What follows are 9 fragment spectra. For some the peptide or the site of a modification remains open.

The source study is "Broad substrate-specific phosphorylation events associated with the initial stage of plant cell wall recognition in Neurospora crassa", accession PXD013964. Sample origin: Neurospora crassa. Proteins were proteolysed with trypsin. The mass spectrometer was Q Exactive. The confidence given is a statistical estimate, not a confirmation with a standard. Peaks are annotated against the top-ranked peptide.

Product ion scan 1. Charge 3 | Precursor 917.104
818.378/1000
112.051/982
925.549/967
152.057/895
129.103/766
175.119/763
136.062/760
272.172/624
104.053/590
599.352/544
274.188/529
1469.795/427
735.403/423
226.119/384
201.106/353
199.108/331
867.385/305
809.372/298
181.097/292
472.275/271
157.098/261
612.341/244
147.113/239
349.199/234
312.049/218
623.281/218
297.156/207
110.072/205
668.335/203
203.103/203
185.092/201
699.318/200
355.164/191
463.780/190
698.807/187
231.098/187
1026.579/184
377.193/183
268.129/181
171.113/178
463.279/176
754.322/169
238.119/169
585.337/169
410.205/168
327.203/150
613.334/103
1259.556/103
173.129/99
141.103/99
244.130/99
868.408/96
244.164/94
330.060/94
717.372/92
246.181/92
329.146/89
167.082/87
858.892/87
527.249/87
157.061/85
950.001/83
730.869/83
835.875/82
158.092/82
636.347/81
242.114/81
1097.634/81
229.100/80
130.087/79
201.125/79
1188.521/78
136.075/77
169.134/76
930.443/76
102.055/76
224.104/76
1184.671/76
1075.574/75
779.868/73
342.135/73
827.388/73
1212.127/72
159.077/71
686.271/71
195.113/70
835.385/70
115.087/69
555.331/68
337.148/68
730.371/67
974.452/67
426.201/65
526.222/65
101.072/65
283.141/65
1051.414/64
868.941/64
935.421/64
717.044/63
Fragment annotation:
imm(Q) 101.072
imm(E) 102.055
imm(M) 104.053
y1-NH3 158.092
y1 175.119
a2 201.106
internal PGS-H2O 224.104
b2 229.100
internal PGS 242.114
y2 274.188
internal PTK 327.203
internal PGSS 329.146
internal PPSQ 410.205
y8^2+ 463.279
y8^2+ 13C 463.780
y5 599.352
y12^2+ 636.347
y14^2+ 735.403
b8-H3PO4 754.322
y8 925.549
y10 1097.634
y11 1184.671
y14 1469.795
Proposed sequence: MPPSQSGS[Phospho]PGSSVPTSSATPTKPVEVR picked at isotope +1 - about even, 40% or MPPSQS[Phospho]GSPGSSVPTSSATPTKPVEVR picked at isotope +1 - less likely, 20% or MPPS[Phospho]QSGSPGSSVPTSSATPTKPVEVR picked at isotope +1 - less likely, 15%

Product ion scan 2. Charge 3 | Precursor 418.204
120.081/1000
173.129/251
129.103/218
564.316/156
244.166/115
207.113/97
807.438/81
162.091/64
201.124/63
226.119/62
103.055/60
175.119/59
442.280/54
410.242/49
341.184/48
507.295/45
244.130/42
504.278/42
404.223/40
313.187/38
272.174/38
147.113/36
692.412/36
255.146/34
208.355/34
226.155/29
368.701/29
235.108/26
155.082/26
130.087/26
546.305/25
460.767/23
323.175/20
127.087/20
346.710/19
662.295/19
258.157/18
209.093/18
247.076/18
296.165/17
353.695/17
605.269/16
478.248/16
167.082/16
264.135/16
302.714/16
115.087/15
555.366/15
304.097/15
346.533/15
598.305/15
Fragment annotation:
imm(F) 120.081
internal GP-CO 127.087
y1-H2O 129.103
y1-NH3 130.087
y1 147.113
internal GP 155.082
internal SL-CO 173.129
internal SL 201.124
a2 207.113
y2-H2O 226.155
b2 235.108
internal DK 244.130
y2 244.166
y3-H3PO4 313.187
y7-H3PO4^2+ 346.710
y8-H3PO4^2+ 404.223
y4-H3PO4 410.242
y9-H3PO4^2+ 460.767
y10-H3PO4^2+ 504.278
y5-H3PO4 507.295
y6-H3PO4 564.316
y5 605.269
y6 662.295
y7-H3PO4 692.412
y8-H3PO4 807.438
Proposed sequence: FSLDKGPPS[Phospho]PK - highly likely, 90%
Modified residues: phosphorylation on S9
Order not fixed by the main ion series: F1-S2, L3-K5, P7-S9

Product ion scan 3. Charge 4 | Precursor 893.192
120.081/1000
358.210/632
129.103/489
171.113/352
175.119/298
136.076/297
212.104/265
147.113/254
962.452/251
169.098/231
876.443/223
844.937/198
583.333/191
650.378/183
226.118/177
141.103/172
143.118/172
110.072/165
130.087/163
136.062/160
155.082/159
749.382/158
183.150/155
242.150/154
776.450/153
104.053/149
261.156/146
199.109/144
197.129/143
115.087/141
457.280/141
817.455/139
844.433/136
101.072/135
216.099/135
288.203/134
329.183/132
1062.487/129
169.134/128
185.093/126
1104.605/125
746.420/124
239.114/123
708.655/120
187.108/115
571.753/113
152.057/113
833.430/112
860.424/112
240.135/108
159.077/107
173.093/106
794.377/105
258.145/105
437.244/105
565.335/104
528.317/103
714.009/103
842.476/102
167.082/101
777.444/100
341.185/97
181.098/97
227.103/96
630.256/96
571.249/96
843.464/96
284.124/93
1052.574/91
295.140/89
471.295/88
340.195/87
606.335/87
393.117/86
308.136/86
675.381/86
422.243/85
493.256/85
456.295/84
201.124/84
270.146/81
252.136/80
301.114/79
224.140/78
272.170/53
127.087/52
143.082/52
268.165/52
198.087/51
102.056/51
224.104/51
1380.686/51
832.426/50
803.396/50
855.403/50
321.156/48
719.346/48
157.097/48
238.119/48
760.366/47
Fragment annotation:
imm(E) 102.056
imm(M) 104.053
imm(F) 120.081
y1-H2O 129.103
y1-NH3 130.087
a2 143.118
y1 147.113
b2 171.113
b3-H2O 224.140
b3 242.150
y2 261.156
internal GLP 268.165
internal AND 301.114
y3-NH3 341.185
y3 358.210
y4 471.295
y5 528.317
internal PPIEK 565.335
y6 675.381
y7 746.420
y8 817.455
y11 1104.605
Proposed sequence: GLAPPIEKPPT[Phospho]PPPSEASMSANDVSSLAAFGLPNK picked at isotope +2 - more likely than not, 70% or GLAPPIEKPPTPPPS[Phospho]EASMSANDVSSLAAFGLPNK picked at isotope +2 - less likely, 5% or GLAPPIEKPPTPPPSEAS[Phospho]MSANDVSSLAAFGLPNK picked at isotope +2 - less likely, 5% or GLAPPIEKPPTPPPSEASMS[Phospho]ANDVSSLAAFGLPNK picked at isotope +2 - less likely, 5%
Species: Neurospora crassa

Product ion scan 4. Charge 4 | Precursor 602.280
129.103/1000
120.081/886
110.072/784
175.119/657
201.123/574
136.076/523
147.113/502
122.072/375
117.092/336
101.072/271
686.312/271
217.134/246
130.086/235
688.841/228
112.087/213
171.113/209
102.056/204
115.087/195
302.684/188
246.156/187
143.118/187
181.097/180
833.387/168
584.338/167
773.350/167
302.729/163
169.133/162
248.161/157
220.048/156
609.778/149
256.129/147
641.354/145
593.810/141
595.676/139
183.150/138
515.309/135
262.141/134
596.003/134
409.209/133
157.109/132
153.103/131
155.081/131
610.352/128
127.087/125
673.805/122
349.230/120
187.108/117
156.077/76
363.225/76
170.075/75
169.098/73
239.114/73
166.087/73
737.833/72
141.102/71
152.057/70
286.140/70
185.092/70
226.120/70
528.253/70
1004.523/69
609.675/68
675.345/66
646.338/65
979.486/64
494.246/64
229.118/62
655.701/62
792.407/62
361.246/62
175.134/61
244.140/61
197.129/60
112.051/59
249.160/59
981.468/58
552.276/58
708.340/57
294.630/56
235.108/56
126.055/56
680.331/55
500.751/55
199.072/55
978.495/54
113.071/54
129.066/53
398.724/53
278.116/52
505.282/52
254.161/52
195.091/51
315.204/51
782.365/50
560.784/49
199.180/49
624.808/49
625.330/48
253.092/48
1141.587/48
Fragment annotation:
imm(Q) 101.072
imm(R-NH3) 112.087
imm(F) 120.081
y1-H2O 129.103
y1-NH3 130.086
imm(Y) 136.076
y1 147.113
b3^2+ 166.087
internal AGP 226.120
b2 244.140
y2 262.141
internal GGY 278.116
y3 409.209
b5-H3PO4 528.253
b10-H3PO4^2+ 560.784
b10^2+ 609.778
b11-H3PO4^2+ 624.808
b11^2+ 673.805
y6 686.312
b13-H3PO4^2+ 688.841
b13^2+ 737.833
y7 833.387
Proposed sequence: RSSS[Phospho]QPNRPQQAGPFGGYFDK picked at isotope +2 - about even, 50% or RSS[Phospho]SQPNRPQQAGPFGGYFDK picked at isotope +2 - about even, 40% or RS[Phospho]SSQPNRPQQAGPFGGYFDK picked at isotope +2 - less likely, 5%
Species: Neurospora crassa

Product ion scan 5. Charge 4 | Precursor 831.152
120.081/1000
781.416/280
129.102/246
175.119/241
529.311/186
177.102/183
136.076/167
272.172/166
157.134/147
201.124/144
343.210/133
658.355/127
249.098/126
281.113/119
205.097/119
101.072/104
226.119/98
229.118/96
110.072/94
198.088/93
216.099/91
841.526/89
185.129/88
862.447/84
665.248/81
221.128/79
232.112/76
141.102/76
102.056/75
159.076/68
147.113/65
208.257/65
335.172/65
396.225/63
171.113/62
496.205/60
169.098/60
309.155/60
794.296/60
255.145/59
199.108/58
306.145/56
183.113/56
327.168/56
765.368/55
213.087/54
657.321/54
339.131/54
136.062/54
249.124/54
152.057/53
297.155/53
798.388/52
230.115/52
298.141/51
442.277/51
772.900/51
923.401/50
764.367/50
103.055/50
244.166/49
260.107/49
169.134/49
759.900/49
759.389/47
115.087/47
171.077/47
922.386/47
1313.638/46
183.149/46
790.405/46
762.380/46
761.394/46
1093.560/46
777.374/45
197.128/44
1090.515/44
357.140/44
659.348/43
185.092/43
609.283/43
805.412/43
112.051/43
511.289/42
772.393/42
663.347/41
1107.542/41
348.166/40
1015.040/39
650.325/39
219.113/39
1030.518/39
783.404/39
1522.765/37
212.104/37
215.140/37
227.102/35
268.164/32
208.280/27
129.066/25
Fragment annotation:
imm(Q) 101.072
imm(E) 102.056
imm(H) 110.072
imm(F) 120.081
a2 157.134
y1 175.119
b2 185.129
y2-NH3 255.145
b3-H2O 268.164
y2 272.172
internal TGF 306.145
y3 343.210
y4 442.277
y5 529.311
y6 658.355
b7-NH3 794.296
y7 805.412
y8 862.447
y11-NH3 1090.515
y11 1107.542
Proposed sequence: ALTET[Phospho]QSSLLGGENTPLHQGVGSTGFESVAPR picked at isotope +1 - less likely, 20% or ALTETQSSLLGGENT[Phospho]PLHQGVGSTGFESVAPR picked at isotope +1 - less likely, 20% or ALTETQS[Phospho]SLLGGENTPLHQGVGSTGFESVAPR picked at isotope +1 - less likely, 15% or ALT[Phospho]ETQSSLLGGENTPLHQGVGSTGFESVAPR picked at isotope +1 - less likely, 15%

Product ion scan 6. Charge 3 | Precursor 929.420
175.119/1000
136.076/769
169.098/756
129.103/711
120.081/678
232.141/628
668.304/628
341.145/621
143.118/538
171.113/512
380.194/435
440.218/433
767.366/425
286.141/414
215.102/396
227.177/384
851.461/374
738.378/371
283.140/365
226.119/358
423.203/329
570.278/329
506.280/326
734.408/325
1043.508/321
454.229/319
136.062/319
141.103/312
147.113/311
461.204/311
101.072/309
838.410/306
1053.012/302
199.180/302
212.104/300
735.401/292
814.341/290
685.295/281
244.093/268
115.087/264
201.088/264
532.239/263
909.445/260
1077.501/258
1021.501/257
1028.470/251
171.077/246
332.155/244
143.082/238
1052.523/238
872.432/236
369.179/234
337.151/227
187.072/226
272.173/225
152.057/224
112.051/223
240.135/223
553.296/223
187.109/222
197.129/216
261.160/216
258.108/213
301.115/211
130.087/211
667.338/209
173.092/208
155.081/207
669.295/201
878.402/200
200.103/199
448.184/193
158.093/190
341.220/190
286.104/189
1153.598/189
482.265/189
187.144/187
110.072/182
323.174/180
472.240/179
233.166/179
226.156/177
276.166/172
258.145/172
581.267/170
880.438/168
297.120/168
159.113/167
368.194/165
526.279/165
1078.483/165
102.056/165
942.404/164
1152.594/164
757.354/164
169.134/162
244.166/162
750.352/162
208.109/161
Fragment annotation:
imm(E) 102.056
imm(F) 120.081
y1-NH3 158.093
a2 159.113
b2-H2O 169.098
y1 175.119
b2 187.109
y2 232.141
y5 581.267
y6 668.304
y7-NH3 750.352
y7 767.366
y8 838.410
y9 909.445
Proposed sequence: SVPPSSANLAIPSDEES[Phospho]DAAVSFSDGR picked at isotope +1 - less likely, 35% or SVPPS[Phospho]SANLAIPSDEESDAAVSFSDGR picked at isotope +1 - less likely, 20% or SVPPSS[Phospho]ANLAIPSDEESDAAVSFSDGR picked at isotope +1 - less likely, 15% or S[Phospho]VPPSSANLAIPSDEESDAAVSFSDGR picked at isotope +1 - less likely, 10%

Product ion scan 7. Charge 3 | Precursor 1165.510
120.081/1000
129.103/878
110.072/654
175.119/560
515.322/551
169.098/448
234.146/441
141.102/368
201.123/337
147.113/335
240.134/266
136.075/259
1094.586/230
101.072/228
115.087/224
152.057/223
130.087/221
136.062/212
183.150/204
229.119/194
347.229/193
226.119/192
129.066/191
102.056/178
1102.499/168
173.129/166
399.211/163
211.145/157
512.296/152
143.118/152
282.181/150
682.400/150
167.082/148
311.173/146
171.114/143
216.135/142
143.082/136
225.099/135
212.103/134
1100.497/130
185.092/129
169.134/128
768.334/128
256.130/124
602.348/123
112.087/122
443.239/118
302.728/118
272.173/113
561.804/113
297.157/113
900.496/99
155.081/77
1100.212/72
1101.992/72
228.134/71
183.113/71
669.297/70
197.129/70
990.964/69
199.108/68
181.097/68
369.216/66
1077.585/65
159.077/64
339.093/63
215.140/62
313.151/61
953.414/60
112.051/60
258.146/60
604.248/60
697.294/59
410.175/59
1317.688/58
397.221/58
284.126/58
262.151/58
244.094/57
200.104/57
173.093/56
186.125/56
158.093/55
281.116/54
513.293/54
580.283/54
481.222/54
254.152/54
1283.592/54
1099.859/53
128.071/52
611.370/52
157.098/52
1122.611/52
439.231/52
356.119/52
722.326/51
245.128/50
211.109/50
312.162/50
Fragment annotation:
imm(H) 110.072
imm(F) 120.081
y1-H2O 129.103
y1-NH3 130.087
y1 147.113
y4-NH3^2+ 201.123
y2-H2O 216.135
y2 234.146
internal DAG 244.094
internal PSA 256.130
internal PAL 282.181
y3 347.229
b4-H2O 356.119
internal SPAL 369.216
y5 515.322
y6 602.348
a7 669.297
b7 697.294
b8 768.334
y10-H3PO4 900.496
b10 953.414
y12-H3PO4 1094.586
b11 1100.497
b23-H3PO4^2+ 1101.992
b23-H3PO4^2+ 13C 1102.499
b13-NH3 1283.592
Proposed sequence: GNDSVSHANAFSLLADAGDHPGS[Phospho]PPSAS[Phospho]ASPALSK picked at isotope +2 - less likely, 35% or GNDSVSHANAFSLLADAGDHPGS[Phospho]PPS[Phospho]ASASPALSK picked at isotope +2 - less likely, 20% or GNDSVSHANAFS[Phospho]LLADAGDHPGSPPSAS[Phospho]ASPALSK picked at isotope +2 - less likely, 15% or GNDSVSHANAFSLLADAGDHPGS[Phospho]PPSASAS[Phospho]PALSK picked at isotope +2 - less likely, 10%

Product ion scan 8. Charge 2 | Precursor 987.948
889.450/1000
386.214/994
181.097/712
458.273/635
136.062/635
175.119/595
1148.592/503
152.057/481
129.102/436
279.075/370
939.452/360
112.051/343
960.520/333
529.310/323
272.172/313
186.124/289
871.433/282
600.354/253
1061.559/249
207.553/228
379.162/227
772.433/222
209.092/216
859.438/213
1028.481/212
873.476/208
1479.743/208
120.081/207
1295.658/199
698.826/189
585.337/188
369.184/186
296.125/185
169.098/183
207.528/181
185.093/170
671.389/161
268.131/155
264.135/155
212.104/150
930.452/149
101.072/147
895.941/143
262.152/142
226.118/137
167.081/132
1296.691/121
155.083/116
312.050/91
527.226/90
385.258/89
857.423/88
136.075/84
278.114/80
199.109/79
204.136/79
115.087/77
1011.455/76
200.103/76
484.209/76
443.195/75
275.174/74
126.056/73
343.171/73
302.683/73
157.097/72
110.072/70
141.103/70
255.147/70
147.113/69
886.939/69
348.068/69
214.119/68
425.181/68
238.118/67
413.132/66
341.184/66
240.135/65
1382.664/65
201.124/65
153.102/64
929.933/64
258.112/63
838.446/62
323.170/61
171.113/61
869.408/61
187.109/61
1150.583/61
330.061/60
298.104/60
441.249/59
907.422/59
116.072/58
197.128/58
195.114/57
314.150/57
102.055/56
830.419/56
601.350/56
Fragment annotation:
imm(F) 120.081
y1 175.119
internal AAA 214.119
internal AAP 240.135
y2 262.152
b3-H2O 296.125
y4-NH3 441.249
y4 458.273
y5 529.310
y6 600.354
y7 671.389
y8 772.433
y17-H3PO4^2+ 830.419
y9 873.476
y18^2+ 929.933
y10 960.520
y11 1061.559
y12 1148.592
y13 1295.658
y15 1479.743
Proposed sequence: DTPT[Phospho]PSFSTSTTAAAPVSR picked at isotope +1 - more likely than not, 80% or DT[Phospho]PTPSFSTSTTAAAPVSR picked at isotope +1 - less likely, 15%
Species: Neurospora crassa

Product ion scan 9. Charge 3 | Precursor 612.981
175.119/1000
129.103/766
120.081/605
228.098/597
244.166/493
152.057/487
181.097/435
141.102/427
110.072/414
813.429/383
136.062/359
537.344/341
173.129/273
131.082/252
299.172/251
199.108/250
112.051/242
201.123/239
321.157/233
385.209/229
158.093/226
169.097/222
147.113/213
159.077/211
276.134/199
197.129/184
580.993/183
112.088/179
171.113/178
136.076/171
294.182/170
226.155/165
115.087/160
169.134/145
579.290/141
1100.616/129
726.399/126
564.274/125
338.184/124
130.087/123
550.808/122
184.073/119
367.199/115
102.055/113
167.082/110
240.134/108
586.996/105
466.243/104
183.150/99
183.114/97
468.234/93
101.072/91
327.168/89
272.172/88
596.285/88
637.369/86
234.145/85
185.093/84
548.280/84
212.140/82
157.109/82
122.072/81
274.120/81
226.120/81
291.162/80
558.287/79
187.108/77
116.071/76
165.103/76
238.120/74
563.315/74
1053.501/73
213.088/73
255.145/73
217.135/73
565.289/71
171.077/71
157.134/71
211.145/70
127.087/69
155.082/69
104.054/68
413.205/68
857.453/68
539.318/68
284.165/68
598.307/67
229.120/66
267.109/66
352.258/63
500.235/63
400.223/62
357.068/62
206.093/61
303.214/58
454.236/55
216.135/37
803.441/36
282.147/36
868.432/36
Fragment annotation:
imm(E) 102.055
imm(H) 110.072
y1-H2O 129.103
y1-NH3 130.087
a2 131.082
y1 147.113
b2 159.077
y2-H2O 226.155
b3-H3PO4 228.098
y2 244.166
b4-H3PO4 327.168
y5 537.344
y10^2+ 550.808
y7 803.441
y10 1100.616
Proposed sequence: SAS[Phospho]VPTLPSLHEPPVPK picked at isotope +1 - more likely than not, 75% or SASVPT[Phospho]LPSLHEPPVPK picked at isotope +1 - less likely, 15%
Species: Neurospora crassa